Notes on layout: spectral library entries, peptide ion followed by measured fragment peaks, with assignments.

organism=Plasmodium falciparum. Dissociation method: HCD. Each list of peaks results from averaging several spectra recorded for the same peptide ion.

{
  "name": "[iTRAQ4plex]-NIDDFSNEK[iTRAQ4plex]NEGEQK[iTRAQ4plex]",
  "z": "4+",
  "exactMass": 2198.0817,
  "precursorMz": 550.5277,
  "mz": [102.054,110.071,110.075,129.102,133.060,136.075,145.108,145.113,173.518,175.108,175.118,184.071,212.066,221.102,228.182,229.092,230.076,246.144,259.153,266.671,291.216,301.200,324.185,372.238,378.248,387.245,388.231,402.248,405.260,419.273,435.259,438.288,439.286,447.303,464.992,465.244,487.270,502.306,518.640,521.775,522.027,524.949,525.299,525.551,526.281,526.530,530.305,531.287,539.959,540.294,560.814,567.969,573.968,602.293,605.338,647.356,652.386,652.886,682.355,730.406,749.357,851.440,851.948,860.449],
  "ab": [91,999,113,164,143,352,221,56,116,123,59,95,56,65,157,62,60,56,112,192,720,130,318,101,77,65,66,193,113,127,192,79,79,71,63,55,153,117,97,108,103,66,137,100,114,79,57,55,87,96,81,131,68,393,86,70,103,125,63,69,55,67,85,72],
  "label": ["immonium E","","","","","","cleaved tag","","","","","","","","","","","","b1","","y1","","","b2","","","","y2-NH3","","y2","","","","","","","b3","","","","","","","","","","y3-H2O","y3-NH3","","","y7 2+","","","b4","y4","","","","y9 2+","","b5","","",""]
}
Chance of being right: 99%

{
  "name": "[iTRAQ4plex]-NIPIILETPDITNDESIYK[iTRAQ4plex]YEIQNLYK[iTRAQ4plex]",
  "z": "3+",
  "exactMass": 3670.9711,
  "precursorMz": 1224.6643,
  "mz": [110.072,133.086,136.076,145.108,173.516,175.108,175.120,183.150,211.011,211.144,212.104,213.087,227.104,243.136,259.154,272.161,291.216,305.142,324.228,344.245,372.237,425.565,449.382,454.281,469.291,482.308,556.323,566.359,567.365,574.331,582.375,645.373,681.407,695.456,808.548,809.468,825.460,855.441,937.585,974.995,990.057,1029.570,1030.581,1058.575,1073.508,1103.112,1111.090,1117.112,1216.635,1219.001,1228.699,1229.685,1250.710,1317.680,1343.085,1357.673,1368.212,1429.719,1476.764,1489.268,1546.320,1650.888,1730.207,1765.401],
  "ab": [123,338,85,201,240,83,89,176,97,344,84,97,82,87,661,358,413,136,304,255,999,104,83,282,118,96,109,92,94,88,500,197,86,475,94,156,108,84,188,85,83,89,94,102,87,92,110,96,124,112,161,111,85,213,89,90,204,107,82,123,91,130,82,83],
  "label": ["","","immonium Y","cleaved tag","","","","int IP-CO","","int IP","","int PD","","int LE","b1","","y1","","int IPI","a2","b2","","","y2","b3","","","int PIILE","y3","","b4","","y4","b5","b6","y5","y10 2+","","b7","","y13 2+","","","","","","","","","precursor-NH3 3+","","b19 2+","b10","y19 2+","","","y20 2+","","","y22 2+","","y25 2+","",""]
}
Chance of being right: 99%

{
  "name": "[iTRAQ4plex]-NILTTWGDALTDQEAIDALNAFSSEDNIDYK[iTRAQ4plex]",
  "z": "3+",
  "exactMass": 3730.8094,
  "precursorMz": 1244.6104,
  "mz": [136.076,145.109,159.092,173.520,175.108,184.074,211.010,212.104,215.139,217.083,228.135,229.119,229.155,244.094,258.109,259.155,272.162,291.216,299.172,300.156,333.157,345.141,372.237,373.137,454.280,457.328,474.184,485.237,485.321,545.221,558.796,568.359,569.307,586.370,651.398,658.308,665.863,669.407,682.394,687.418,719.448,796.434,811.500,842.924,845.504,851.928,855.488,873.500,911.458,930.519,1040.506,1045.546,1116.583,1127.534,1186.606,1214.568,1216.580,1229.673,1312.705,1330.718,1361.630,1364.757,1432.680,1547.729],
  "ab": [177,112,87,335,111,136,98,84,173,90,119,93,111,164,117,153,88,568,109,172,85,102,361,92,999,122,155,147,557,112,91,274,482,251,245,112,132,323,104,236,100,273,115,103,101,290,172,135,199,89,108,293,369,198,115,372,121,274,87,90,247,300,85,87],
  "label": ["immonium Y","cleaved tag","immonium W","","","","","","int LT","int TD","int LN","int ID","","int DQ","int QE","b1","","y1","int ALN","int DAL","int NAF","int TDQ","b2","int DQE","y2","a3","int TDQE","","b3","","","b4-H2O","y3","b4","","","","b5-H2O","y4","b5","","y5","","","a6","","b6-H2O","b6","y6","b7","y7","b8","b9","y8","","y9","","b10","b11-H2O","b11","y10","","y11",""]
}
Chance of being right: 99%

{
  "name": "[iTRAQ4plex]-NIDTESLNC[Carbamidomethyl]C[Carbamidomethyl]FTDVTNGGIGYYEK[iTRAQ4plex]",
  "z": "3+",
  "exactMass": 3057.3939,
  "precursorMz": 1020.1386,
  "mz": [110.072,129.103,133.043,136.076,145.108,145.114,147.113,159.092,169.097,175.119,178.065,187.108,198.077,201.124,211.144,214.119,215.139,217.083,226.119,227.103,228.135,230.078,244.093,259.152,275.082,280.112,291.215,308.107,315.166,321.069,402.250,404.299,420.258,438.283,450.234,487.264,524.180,550.773,570.302,583.322,588.318,596.282,699.344,699.415,717.356,746.387,786.376,803.408,804.395,889.478,899.463,916.494,917.474,933.354,973.517,1030.536,1031.525,1096.419,1122.630,1145.563,1191.541,1209.510,1246.613,1599.792],
  "ab": [175,199,181,518,224,79,99,85,94,98,104,79,198,135,80,86,77,121,92,81,113,107,95,208,112,87,999,97,116,82,138,218,363,78,83,487,82,92,163,480,172,117,105,79,498,181,420,701,628,78,402,118,253,257,239,480,424,217,140,371,101,121,433,81],
  "label": ["","","immonium C(cam)","immonium Y","cleaved tag","","","","","","","","","int SL","","","","int DT","","","int LN","","","b1","int NC[Carbamidomethyl]","int C[Carbamidomethyl]F-CO","y1","int C[Carbamidomethyl]F","int SLN","int C[Carbamidomethyl]C[Carbamidomethyl]","y2-H2O","","y2","","y6-NH3 2+","b3","int C[Carbamidomethyl]FTD","","b4-H2O","y3","b4","","b5-H2O","","b5","y4","b6-H2O","y5","b6","a7","b7-H2O","y6","b7","","y7","y8","b8","","","","b9","","",""]
}
Chance of being right: 99%

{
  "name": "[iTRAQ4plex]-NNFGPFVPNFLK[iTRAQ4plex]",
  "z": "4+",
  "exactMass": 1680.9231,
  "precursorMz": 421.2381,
  "mz": [103.055,110.072,125.072,127.087,129.103,136.076,145.109,155.082,157.098,167.082,184.109,212.104,217.135,219.151,228.183,229.613,231.159,233.166,234.125,238.126,245.130,246.194,246.639,259.154,260.637,263.141,274.157,274.190,289.148,289.214,291.216,301.201,302.152,314.152,331.178,337.675,342.147,344.199,345.202,359.173,371.194,373.198,373.223,381.737,402.298,404.301,427.237,438.286,492.272,520.267,551.371,560.261,575.285,577.289,648.388,665.415,674.341,745.441,762.468,793.417,804.386,821.412,892.487,920.481],
  "ab": [55,28,14,31,30,16,76,57,15,83,69,292,251,29,18,19,18,30,18,23,233,70,31,99,21,30,18,15,53,40,999,19,43,113,15,19,18,56,65,69,21,491,25,15,17,340,24,102,96,125,92,26,28,308,15,36,19,20,77,87,16,134,21,31],
  "label": ["","","","int GP-CO","","","cleaved tag","int GP","","","int PN-CO","int PN","int PF-CO","","","","a1","","","","int PF","","","b1","","","","y1-NH3","","","y1","","int FGP","","","","","int PFV","a2","int PNF","","b2","y5-NH3 2+","y5 2+","","y2","","","a3","b3","y3","b4-NH3","","b4","y4-NH3","y4","b5","y5-NH3","y5","a6","b6-NH3","b6","a7","b7"]
}
Chance of being right: 99%